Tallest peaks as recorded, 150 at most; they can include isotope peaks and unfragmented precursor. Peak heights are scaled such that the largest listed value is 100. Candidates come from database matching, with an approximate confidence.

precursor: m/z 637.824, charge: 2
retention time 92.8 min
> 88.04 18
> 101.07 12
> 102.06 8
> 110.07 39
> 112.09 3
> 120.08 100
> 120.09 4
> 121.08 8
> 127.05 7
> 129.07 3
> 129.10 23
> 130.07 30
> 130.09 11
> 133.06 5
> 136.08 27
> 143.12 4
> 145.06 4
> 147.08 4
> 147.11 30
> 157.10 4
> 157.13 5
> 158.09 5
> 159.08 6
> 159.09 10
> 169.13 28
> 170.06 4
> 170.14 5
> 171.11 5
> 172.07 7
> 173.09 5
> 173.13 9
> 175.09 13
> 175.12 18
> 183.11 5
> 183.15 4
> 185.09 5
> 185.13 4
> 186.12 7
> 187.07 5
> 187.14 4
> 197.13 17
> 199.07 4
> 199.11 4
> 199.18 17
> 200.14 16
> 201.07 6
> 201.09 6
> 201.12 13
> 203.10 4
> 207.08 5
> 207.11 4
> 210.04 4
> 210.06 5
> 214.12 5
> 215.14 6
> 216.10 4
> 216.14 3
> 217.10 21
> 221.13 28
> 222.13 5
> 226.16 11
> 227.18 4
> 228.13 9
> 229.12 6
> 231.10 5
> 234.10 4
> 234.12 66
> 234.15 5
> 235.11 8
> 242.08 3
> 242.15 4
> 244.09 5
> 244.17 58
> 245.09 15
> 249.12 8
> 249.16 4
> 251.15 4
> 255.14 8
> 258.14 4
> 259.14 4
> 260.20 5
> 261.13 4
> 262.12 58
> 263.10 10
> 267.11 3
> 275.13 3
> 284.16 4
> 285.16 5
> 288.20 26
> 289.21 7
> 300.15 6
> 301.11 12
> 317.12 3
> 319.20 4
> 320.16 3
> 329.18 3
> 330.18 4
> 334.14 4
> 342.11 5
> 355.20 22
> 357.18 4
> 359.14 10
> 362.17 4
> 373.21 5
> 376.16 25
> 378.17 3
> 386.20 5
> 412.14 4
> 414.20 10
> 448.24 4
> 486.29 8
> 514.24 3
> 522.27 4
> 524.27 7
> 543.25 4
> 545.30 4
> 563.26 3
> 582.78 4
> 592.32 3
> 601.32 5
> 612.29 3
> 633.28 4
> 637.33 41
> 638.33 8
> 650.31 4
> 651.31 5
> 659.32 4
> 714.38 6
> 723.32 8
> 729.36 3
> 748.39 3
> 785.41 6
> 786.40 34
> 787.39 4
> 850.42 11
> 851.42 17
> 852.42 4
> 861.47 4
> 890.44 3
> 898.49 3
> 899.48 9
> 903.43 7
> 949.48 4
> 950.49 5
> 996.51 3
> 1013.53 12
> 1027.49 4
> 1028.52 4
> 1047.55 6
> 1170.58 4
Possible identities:
1. NFNIGQDIQ[Deamidated]PK	99%
Chemical formula: C56H87N15O19 | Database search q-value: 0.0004 | Source protein: Large ribosomal subunit protein eL8 (rpl-7A, Q966C6) | Residues: 39-49 | Taxon: Caenorhabditis elegans | Measured neutral mass: 1273.633 Da
Annotated peaks: y1 at 147.11 | y2 at 244.17 | y3 at 373.21 | y4 at 486.29 | y5 at 601.32 | y7 at 786.40 | y8 at 899.48 | y9 at 1013.53 | b2 at 262.12 | b3 at 376.16 | y1-H2O at 129.10 | y1-NH3 at 130.09 | y2-H2O at 226.16 | y3-H2O at 355.20 | y9-NH3 at 996.51 | b2-NH3 at 245.09 | b3-NH3 at 359.14 | a2 at 234.12 | NIG internal at 285.16 | GQD internal at 301.11 | QDI internal at 357.18 | IGQD internal at 414.20 | Imm-D at 88.04 | Imm-Q at 101.07 | Imm-F at 120.08 | Imm-F iso1 at 121.08

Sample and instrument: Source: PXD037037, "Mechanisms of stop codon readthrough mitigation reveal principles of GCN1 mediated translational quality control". Species in the dataset: Caenorhabditis elegans and Homo sapiens. Digested with trypsin. Measured on Q Exactive HF (HCD).